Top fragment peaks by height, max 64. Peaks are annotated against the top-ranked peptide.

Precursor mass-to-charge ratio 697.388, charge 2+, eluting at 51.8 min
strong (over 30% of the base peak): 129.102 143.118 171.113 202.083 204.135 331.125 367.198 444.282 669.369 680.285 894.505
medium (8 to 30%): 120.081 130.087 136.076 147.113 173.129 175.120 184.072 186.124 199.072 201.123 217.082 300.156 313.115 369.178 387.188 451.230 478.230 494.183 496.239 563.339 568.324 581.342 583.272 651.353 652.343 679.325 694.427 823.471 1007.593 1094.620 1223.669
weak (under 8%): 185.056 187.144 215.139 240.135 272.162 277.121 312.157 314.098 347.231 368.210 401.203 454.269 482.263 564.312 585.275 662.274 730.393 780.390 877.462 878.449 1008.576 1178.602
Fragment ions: y1-H2O = 129.102, y1-NH3 = 130.087, a2 = 143.118, y1 = 147.113, b2 = 171.113, a3 = 272.162, b3 = 300.156, y3 = 347.231, b4-H2O = 369.178, b4 = 387.188, int. ESIA = 401.203, y4 = 444.282, int. AEIH = 451.230, b5-H2O = 482.263, y5-NH3 = 564.312, y5 = 581.342, y6 = 694.427, y7 = 823.471, y8 = 894.505, y9 = 1007.593, y10 = 1094.620, y11 = 1223.669
Peptide matches: {"GLESIAEIHPSIK": "99%"}
Share of listed intensity explained: 42%; Bonds covered: 10 of 12; Measured neutral mass: 1392.761 Da; Specificity: one end was not made by the enzyme; Order not fixed by the main ion series: G1-L2, S11-I12

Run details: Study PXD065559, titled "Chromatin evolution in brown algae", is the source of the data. Recorded for this sample: organism: Undaria pinnatifida; medium: Provasoli enriched seawater; extract: acid-extracted histones, in-gel trypsin digest; method: Orbitrap Astral, data-dependent acquisition. The proteins underwent trypsin digestion. Acquired with HCD fragmentation.